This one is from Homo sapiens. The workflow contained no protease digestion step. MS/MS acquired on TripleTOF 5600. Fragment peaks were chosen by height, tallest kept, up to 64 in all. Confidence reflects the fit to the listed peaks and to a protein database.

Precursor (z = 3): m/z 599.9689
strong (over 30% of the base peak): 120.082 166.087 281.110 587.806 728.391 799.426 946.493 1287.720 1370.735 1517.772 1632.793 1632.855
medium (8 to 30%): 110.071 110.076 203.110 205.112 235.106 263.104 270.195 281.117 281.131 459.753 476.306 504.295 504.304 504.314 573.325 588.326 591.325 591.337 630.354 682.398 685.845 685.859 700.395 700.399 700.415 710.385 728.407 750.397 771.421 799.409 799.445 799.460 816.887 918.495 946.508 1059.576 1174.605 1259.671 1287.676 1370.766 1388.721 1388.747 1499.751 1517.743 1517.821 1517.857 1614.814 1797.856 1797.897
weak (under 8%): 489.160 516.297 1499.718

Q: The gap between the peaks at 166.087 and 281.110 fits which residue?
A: gap=115.023; residue=aspartate (D); residue mass=115.027

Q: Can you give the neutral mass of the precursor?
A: Neutral mass = 3 × (m/z − 1.00728) = 1796.885 Da.

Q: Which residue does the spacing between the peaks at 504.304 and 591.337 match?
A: The step is 87.033; serine (S) has residue mass 87.032 and matches it.

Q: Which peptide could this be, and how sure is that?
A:
1. RIPHSHAFIDLTEDF (0.99)

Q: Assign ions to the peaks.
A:
110.071	imm(H)
120.082	imm(F)
166.087	y1
263.104	y2-H2O
270.195	b2
281.110	y2
476.306	a4
504.304	b4
573.325	b5-H2O
587.806	b10 2+
591.337	b5
685.859	b12-H2O 2+
700.395	a6
710.385	b6-H2O
728.391	b6
750.397	b13-H2O 2+
799.426	b7
918.495	a8
946.508	b8
1059.576	b9
1174.605	b10
1287.676	b11
1370.735	b12-H2O
1388.747	b12
1499.751	b13-H2O
1517.772	b13
1614.814	b14-H2O
1632.793	b14

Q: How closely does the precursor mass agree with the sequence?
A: theoretical_mz=599.9688; error=+0.2 ppm.

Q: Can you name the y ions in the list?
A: y1 and y2.

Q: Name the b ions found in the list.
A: b2, b4, b5, b6, b7, b8, b9, b10, b11, b12, b13 and b14.